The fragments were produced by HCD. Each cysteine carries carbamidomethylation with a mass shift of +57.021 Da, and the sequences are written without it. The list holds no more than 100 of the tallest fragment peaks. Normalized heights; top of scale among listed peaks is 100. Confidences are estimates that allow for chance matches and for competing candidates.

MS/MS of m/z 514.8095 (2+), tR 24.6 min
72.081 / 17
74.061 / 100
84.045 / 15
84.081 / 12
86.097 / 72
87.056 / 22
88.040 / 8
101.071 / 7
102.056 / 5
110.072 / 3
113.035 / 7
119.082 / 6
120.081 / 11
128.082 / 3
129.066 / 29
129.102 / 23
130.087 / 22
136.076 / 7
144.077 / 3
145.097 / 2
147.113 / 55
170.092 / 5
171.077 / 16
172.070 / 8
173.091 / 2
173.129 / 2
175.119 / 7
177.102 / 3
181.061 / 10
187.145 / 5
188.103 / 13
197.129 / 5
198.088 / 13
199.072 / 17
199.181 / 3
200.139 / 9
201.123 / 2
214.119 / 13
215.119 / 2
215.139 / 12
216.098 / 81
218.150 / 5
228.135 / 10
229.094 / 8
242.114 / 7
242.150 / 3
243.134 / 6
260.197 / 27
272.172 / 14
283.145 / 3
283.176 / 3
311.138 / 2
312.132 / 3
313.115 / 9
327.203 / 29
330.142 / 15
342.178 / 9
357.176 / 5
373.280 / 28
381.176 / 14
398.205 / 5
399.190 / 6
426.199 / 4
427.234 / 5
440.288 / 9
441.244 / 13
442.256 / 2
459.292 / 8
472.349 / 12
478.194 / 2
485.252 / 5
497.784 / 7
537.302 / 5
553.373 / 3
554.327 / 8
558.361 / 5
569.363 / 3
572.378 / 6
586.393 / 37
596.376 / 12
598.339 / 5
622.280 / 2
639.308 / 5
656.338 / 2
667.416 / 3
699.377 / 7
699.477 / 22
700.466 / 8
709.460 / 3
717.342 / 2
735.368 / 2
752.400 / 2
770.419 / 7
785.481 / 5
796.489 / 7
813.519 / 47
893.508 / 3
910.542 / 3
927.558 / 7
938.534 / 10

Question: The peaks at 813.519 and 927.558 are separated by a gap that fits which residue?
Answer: A difference of 114.039 is observed; it matches asparagine (N), residue mass 114.043.

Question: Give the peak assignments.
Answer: y1 at 147.11; y2 at 260.20; y3 at 373.28; y4 at 472.35; y5 at 586.39; y6 at 699.48; y7 at 813.52; y8 at 927.56; b2 at 216.10; b3 at 330.14; b6 at 656.34; y1-H2O at 129.10; y1-NH3 at 130.09; y5-NH3 at 569.36; y7-NH3 at 796.49; y8-NH3 at 910.54; b2-H2O at 198.09; b2-NH3 at 199.07; b3-H2O at 312.13; b3-NH3 at 313.12; b4-NH3 at 426.20; b6-NH3 at 639.31; b7-NH3 at 752.40; a1 at 74.06; a2 at 188.10; NI-CO internal at 200.14; NV internal at 214.12; NI internal at 228.14; NN internal at 229.09; INV internal at 327.20; NNI internal at 342.18; INVL internal at 440.29; NINV internal at 441.24; immonium V at 72.08; immonium K-NH3 at 84.08; immonium L/I at 86.10; immonium N at 87.06

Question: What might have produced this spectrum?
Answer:
1. TNNINVLIK, 99%

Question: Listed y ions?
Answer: y1, y2, y3, y4, y5, y6, y7 and y8.

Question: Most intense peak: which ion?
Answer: m/z 74.061, ion a1, the first residue (T), charge 1+, minus CO.

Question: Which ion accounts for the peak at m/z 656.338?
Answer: The ion at m/z 656.338 is b6, corresponding to the first 6 residues (TNNINV), charge 1+.

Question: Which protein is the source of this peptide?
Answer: Apoptosis inhibitor 5 (API5, Q9BZZ5), residues 418 to 426.